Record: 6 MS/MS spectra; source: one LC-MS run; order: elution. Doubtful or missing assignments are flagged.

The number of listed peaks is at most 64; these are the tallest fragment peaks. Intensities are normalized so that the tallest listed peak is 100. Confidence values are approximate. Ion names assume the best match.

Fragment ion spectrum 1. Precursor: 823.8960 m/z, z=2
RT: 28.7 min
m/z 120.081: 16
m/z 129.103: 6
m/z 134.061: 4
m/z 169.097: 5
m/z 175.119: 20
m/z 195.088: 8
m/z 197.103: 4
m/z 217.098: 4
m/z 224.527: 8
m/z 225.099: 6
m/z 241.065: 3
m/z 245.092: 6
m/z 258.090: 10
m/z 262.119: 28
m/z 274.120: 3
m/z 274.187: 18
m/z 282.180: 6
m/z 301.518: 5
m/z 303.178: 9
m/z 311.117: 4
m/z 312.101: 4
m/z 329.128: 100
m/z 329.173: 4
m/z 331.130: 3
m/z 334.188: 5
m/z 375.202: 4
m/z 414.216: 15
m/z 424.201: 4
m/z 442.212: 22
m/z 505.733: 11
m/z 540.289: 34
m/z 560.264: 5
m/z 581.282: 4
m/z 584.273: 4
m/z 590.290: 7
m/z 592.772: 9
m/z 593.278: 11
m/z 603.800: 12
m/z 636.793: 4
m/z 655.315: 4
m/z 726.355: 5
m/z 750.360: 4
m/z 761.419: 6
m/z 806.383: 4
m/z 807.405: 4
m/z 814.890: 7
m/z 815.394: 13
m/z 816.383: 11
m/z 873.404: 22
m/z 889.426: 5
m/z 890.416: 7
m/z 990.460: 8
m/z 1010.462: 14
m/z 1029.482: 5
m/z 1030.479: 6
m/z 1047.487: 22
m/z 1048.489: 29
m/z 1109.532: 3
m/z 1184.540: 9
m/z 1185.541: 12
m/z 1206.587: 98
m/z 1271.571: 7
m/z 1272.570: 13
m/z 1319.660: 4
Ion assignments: y1 +R at 175.119, y2 +V at 274.187, y4 +HE at 540.289, y5 +D at 655.315, y6 +A at 726.355, y7 +Y at 889.426, y8 +T at 990.460, y9 +G at 1047.487, y10 +H at 1184.540, y10^2 at 592.772, y11 +S at 1271.571, b2 +FN at 262.119, b3 +L at 375.202, y9-18 at 1029.482, b2-17 at 245.092, b5-18 at 581.282, immonium F at 120.081, y10^2 iso1 at 593.278, y9-18 iso1 at 1030.479, y9 iso1 at 1048.489, y10 iso1 at 1185.541, y11 iso1 at 1272.570
Interpretation: FNLSHGTYADHEVR at M+1 (confidence 0.99)
Mods: none | Theoretical neutral mass: 1644.7645 Da | Measured neutral mass: 1645.777 Da (M+1 peak) | Residues the ladder does not order: F1-N2, H11-E12

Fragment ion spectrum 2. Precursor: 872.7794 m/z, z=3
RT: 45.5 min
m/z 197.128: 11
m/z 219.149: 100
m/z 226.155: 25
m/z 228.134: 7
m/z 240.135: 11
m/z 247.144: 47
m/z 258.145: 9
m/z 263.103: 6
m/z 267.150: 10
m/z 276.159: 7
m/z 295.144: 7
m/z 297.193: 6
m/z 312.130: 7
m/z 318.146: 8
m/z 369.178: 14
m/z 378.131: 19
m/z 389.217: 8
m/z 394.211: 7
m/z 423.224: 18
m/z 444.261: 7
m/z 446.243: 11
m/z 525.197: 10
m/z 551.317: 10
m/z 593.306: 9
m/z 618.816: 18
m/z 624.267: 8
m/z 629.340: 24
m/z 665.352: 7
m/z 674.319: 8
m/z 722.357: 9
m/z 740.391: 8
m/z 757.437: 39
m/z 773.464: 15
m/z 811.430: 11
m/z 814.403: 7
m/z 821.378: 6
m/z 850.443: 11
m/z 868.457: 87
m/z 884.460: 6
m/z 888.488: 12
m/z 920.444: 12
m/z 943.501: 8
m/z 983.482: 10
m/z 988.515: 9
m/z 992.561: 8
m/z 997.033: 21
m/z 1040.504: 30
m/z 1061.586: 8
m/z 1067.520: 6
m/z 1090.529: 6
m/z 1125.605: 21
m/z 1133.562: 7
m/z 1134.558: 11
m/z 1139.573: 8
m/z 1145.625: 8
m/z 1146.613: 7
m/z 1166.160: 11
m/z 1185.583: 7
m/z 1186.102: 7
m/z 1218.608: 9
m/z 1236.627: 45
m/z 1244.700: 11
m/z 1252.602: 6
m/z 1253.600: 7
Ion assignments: y2 +EK at 276.159, y3 +F at 423.224, y4 +K at 551.317, y6 +PY at 811.430, y7 +G at 868.457, y8 +N(deam) at 983.482, y9 +G at 1040.504, y10 +V at 1139.573, y11 +P at 1236.627, y11^2 at 618.816, y16^2 at 884.460, y18^2 +PK at 997.033, y21^2 +FDD at 1185.583, b2 +VF at 247.144, b3 +F at 394.211, b5 +DD at 624.267, b8 +PKA at 920.444, b9 +F at 1067.520, b11 +GQ at 1252.602, y2-18 at 258.145, y7-18 at 850.443, y11-18 at 1218.608, y18-17^2 at 988.515, a2 at 219.149, PV internal at 197.128, PK internal at 226.155, FD internal at 263.103, FF-28 internal at 267.150, FF internal at 295.144, PKA internal at 297.193, GPY internal at 318.146, PVGN(deam) internal at 369.178, FDD internal at 378.131, PYK internal at 389.217, PKAF internal at 444.261, GPYK internal at 446.243, FFDD internal at 525.197, PKAFGQ internal at 629.340, b11 iso1 at 1253.600
Interpretation: VFFDDPKAFGQKPVGN(deam)GPYKFEK (confidence 0.99)
Mods: deamidation on N16 | Theoretical neutral mass: 2615.3060 Da | Measured neutral mass: 2615.316 Da | Residues the ladder does not order: V1-F2, P6-K7, G10-Q11, P18-Y19, E22-K23

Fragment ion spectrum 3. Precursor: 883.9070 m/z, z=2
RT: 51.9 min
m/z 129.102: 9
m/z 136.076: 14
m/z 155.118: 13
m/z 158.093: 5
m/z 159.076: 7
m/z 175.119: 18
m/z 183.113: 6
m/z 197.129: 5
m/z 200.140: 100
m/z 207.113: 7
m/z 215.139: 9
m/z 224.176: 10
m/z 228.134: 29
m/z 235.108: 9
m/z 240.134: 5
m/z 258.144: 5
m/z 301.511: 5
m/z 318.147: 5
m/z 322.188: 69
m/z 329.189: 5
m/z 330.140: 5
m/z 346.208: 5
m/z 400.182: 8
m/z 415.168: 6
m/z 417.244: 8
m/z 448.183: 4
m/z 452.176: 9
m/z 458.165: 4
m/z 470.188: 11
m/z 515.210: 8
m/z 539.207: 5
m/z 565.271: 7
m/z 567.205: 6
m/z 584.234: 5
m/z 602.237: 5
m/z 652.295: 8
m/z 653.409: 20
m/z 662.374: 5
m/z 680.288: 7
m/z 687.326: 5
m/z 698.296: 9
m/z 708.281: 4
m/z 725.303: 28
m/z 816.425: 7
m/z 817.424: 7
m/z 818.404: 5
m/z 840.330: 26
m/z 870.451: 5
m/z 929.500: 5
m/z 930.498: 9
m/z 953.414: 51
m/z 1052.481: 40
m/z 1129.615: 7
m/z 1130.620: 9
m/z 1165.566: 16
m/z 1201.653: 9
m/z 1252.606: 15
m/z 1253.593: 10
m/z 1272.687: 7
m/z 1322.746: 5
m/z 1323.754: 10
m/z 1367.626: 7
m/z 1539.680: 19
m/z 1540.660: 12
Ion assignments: y1 +R at 175.119, y2 +F at 322.188, y5 +GAD at 565.271, y6 +C(cam) at 725.303, y7 +D at 840.330, y8 +L at 953.414, y9 +V at 1052.481, y10 +L at 1165.566, y11 +S at 1252.606, y12 +D at 1367.626, y14 +GD at 1539.680, b2 +(cam)-GL at 228.134, b4 +GD at 400.182, b5 +D at 515.210, b6 +S at 602.237, y1-17 at 158.093, y6-17 at 708.281, b6-18 at 584.234, a2 at 200.140
Interpretation: (cam)-GLGDDSLVLDC(cam)GADFR (confidence 0.65)
Measured neutral mass: 1765.799 Da

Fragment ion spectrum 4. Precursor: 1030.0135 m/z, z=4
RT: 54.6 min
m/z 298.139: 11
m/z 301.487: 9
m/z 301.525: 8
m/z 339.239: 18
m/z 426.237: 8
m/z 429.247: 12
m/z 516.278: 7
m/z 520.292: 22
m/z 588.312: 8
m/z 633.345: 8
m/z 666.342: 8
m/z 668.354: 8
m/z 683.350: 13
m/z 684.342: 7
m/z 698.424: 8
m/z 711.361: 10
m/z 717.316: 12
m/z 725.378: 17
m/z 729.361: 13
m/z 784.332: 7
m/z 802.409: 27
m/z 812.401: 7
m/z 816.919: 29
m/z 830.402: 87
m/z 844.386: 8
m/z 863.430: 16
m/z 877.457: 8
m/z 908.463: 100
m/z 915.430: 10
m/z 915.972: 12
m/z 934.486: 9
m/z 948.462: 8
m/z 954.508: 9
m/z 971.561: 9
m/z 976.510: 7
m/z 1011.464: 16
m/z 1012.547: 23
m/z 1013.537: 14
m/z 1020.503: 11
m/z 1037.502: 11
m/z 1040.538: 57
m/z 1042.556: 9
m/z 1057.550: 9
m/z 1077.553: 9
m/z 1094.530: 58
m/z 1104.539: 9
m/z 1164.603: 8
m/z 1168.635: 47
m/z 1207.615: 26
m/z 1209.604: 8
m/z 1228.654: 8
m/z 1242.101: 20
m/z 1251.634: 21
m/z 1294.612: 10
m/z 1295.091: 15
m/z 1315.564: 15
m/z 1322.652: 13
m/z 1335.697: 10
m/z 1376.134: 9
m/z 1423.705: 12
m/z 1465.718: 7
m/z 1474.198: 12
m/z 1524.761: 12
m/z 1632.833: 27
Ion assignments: y4 at 520.292, y5 +Y at 683.350, y8 +PGA at 908.463, y9 +E at 1037.502, y10 +G at 1094.530, y11 +L at 1207.615, y12 +K at 1335.697, y12^2 at 668.354, y15 +PAE at 1632.833, y15^2 at 816.919, y23^3 at 844.386, y24^2 +G at 1294.612, y25^2 +Y at 1376.134, y27^2 +PV at 1474.198, b7 at 717.316, b8 +L at 830.402, b10 +PI at 1040.538, b11 +K at 1168.635, b12^2 +P at 633.345, b18^2 at 934.486, b23^2 at 1242.101, b8-18 at 812.401, a8 at 802.409, a10 at 1012.547, PAE internal at 298.139, PIK internal at 339.239, PAEK internal at 426.237, PIKPVY internal at 698.424
Interpretation: ARESESGLPIKPVYGPADQEGWDPAEKLGEPGAYPFTR at M+2 (confidence 0.90)
Mods: none | Theoretical neutral mass: 4114.0072 Da | Measured neutral mass: 4116.025 Da (M+2 peak) | Residues the ladder does not order: A1-G7, P9-I10, P16-D18, Q19-D23, P24-E26, P31-A33, P35-R38

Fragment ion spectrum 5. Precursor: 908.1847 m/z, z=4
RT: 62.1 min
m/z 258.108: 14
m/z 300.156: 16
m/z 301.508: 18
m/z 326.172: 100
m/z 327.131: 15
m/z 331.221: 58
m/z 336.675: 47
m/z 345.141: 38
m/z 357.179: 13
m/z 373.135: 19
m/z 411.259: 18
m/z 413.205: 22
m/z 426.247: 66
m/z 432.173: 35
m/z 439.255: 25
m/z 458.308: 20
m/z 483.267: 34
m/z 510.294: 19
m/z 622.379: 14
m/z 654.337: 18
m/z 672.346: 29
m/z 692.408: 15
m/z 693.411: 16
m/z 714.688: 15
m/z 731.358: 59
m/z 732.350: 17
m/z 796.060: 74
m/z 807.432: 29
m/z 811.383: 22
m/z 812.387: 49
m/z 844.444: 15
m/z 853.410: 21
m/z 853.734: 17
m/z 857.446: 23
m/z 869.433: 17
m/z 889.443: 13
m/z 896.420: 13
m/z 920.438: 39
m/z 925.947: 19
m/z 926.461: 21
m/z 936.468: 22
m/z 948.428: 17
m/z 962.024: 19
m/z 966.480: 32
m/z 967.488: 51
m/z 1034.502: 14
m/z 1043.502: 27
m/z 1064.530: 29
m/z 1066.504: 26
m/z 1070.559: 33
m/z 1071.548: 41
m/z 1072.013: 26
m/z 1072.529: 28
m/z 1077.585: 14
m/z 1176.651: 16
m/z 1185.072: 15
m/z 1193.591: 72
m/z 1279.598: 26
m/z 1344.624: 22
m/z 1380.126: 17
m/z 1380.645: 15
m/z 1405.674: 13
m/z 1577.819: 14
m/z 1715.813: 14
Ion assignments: y2 +RR at 331.221, y5 +EPD at 672.346, y5^2 at 336.675, y14^2 at 812.387, y16^2 +NL at 925.947, y19^3 +GPH at 714.688, y21^2 +PF at 1193.591, y21^3 at 796.060, y23^2 +GD at 1279.598, y23^3 at 853.410, y24^3 +E at 896.420, b3 +SEQ at 345.141, b4 +S at 432.173, y5-18 at 654.337, y18-17^2 at 1034.502, y21-17^2 at 1185.072, b3-18 at 327.131, AEG internal at 258.108, DLA internal at 300.156, PLD internal at 326.172, AEGD internal at 373.135, SPLD internal at 413.205, PLDL internal at 439.255, PLDLA internal at 510.294
Interpretation: SEQSPLDLAEGDPFGPHNLPYGVFTTADEPDRR at M+2 (confidence 0.60); else SEQSPLDLAEGDPFGPHN(deam)LPYGVFTTADEPDRR at M+1 (confidence 0.30)
Deamidation and a 13C precursor both add about 1 Da.
Measured neutral mass: 3628.710 Da (M+2 peak)

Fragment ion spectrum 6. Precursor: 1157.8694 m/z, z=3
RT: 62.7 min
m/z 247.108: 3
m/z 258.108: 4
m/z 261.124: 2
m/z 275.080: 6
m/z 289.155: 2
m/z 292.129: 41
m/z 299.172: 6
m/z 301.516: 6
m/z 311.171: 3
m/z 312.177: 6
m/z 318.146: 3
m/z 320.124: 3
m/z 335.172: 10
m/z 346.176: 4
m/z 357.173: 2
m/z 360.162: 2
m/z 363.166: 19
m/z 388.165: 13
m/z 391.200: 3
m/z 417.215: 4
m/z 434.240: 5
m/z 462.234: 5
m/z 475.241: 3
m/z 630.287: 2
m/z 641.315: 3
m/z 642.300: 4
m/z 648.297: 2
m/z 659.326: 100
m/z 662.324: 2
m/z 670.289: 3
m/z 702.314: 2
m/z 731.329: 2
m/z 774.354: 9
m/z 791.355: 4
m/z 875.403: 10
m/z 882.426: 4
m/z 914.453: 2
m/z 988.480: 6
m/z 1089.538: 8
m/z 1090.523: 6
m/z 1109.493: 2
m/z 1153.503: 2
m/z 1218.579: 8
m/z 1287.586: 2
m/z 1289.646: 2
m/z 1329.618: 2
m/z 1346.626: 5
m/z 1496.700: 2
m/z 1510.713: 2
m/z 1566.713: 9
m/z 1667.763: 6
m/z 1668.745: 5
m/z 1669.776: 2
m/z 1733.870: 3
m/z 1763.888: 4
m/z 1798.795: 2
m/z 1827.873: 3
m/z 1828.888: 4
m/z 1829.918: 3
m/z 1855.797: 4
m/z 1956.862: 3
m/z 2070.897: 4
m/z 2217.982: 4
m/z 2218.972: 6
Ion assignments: y2 +HR at 312.177, y3 +Y at 475.241, y5 +PS at 659.326, y6 +D at 774.354, y7 +T at 875.403, y8 +L at 988.480, y9 +T at 1089.538, y10 +E at 1218.579, y11 +Q at 1346.626, y13 +GY at 1566.713, y14 +T at 1667.763, y15 +M at 1798.795, y16 +G at 1855.797, y17 +T at 1956.862, y18 +N at 2070.897, y19 +F at 2217.982, y19^2 at 1109.493, y23^2 at 1287.586, b3 +AYG at 292.129, b4 +A at 363.166, b5 +V at 462.234, b7 +GE at 648.297, b12 at 1153.503, y5-18 at 641.315, y5-17 at 642.300, y11-17 at 1329.618, b7-18 at 630.287, b8-18 at 731.329, a4 at 335.172, a5 at 434.240, QE internal at 258.108, YGAV internal at 391.200, y19 iso1 at 2218.972
Interpretation: AYGAVGETFGEAVFNTGMTGYQETLTDPSYHR at M+2 (confidence 0.99)
Mods: none | Theoretical neutral mass: 3468.5568 Da | Species: Streptomyces peucetius | Measured neutral mass: 3470.586 Da (M+2 peak) | Residues the ladder does not order: A1-G3, G6-E7, T8-F9, G10-A12, G20-Y21, P28-S29, H31-R32

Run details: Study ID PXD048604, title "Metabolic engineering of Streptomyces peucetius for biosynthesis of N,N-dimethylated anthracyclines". The sample was taken from Streptomyces peucetius subsp. caesius. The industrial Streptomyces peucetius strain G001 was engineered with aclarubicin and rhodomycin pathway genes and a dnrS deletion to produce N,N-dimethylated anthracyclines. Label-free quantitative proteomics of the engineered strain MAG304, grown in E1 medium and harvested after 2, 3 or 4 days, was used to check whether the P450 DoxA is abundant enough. Digestion enzyme: trypsin. MS instrument: Q Exactive HF | fragmentation: HCD.